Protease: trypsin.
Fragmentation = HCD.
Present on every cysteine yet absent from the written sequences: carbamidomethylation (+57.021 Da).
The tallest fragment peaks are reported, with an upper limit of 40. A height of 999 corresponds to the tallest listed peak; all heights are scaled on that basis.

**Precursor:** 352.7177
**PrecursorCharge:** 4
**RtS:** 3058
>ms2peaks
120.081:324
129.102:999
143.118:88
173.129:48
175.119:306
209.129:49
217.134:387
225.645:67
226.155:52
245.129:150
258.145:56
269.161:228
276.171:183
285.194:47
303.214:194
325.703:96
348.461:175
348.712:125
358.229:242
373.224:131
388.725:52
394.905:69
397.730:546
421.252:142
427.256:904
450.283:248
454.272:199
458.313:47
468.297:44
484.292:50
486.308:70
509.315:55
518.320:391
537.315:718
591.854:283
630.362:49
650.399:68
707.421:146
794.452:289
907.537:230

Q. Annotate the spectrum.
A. immonium F = 120.081, y(1) = 175.119, b(2)-NH3 = 209.129, y(3)-NH3 2+ = 217.134, y(3) 2+ = 225.645, b(2) = 226.155, int(PF) = 245.129, int(LSG) = 258.145, y(4) 2+ = 269.161, int(FK) = 276.171, y(2) = 303.214, y(5) 2+ = 325.703, precursor-NH3 4+ = 348.461, precursor-NH3 4+ 13C = 348.712, b(3) = 373.224, y(7)-H2O 2+ = 388.725, y(10) 3+ = 394.905, y(7) 2+ = 397.730, y(11) 3+ = 427.256, y(3) = 450.283, y(8) 2+ = 454.272, b(4)-NH3 = 484.292, int(PFKL) = 486.308, y(9)-H2O 2+ = 509.315, y(9) 2+ = 518.320, y(4) = 537.315, y(10) 2+ = 591.854, int(PFKLSG) = 630.362, y(5) = 650.399, y(6) = 707.421, y(7) = 794.452, y(8) = 907.537

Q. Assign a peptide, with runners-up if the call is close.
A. KPFKLSGLSFKR
Match confidence: confident, 99%
Other contenders: none found

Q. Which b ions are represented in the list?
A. b2 and b3.

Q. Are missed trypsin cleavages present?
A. 2; cleavage was missed after K4 and K11.